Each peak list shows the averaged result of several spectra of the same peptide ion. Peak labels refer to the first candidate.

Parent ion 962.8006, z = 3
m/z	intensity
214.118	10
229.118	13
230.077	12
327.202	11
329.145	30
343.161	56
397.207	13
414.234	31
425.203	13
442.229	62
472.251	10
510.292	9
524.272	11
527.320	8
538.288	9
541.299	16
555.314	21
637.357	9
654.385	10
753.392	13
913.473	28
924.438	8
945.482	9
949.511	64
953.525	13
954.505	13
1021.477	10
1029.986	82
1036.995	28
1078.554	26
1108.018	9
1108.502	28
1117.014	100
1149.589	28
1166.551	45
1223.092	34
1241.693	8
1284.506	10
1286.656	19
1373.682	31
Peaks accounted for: 753.39: y7+, 949.51: y9+, 1078.55: y10+, 1149.59: y11+, 1286.66: y12+, 1373.68: y13+, 924.44: y17++, 1029.99: y19++, 1117.01: y20++, 1166.55: y21++, 1223.09: y22++, 229.12: b2+, 343.16: b3+, 442.23: b4+, 555.31: b5+, 654.39: b6+, 1108.02: y20-H2O++, 425.20: b4-NH3+, 538.29: b5-NH3+, 637.36: b6-NH3+, 414.23: a4+, 527.32: a5+, 214.12: int. NV, 230.08: int. DN, 327.20: int. NVL, 329.15: int. DNV, 397.21: int. AEPV
Call: IDNVLVC(+71.04)PNSNC(+57.02)ISHAEPVSSSFAVR, 99%
Calculated monoisotopic mass: 2885.3800 Da; Intensity explained: 80%; From protein: Aspartate carbamoyltransferase regulatory chain (pyrI, P0A7F3); Organism: Escherichia coli

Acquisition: The sample was obtained from Escherichia coli. Fragmentation mode: HCD.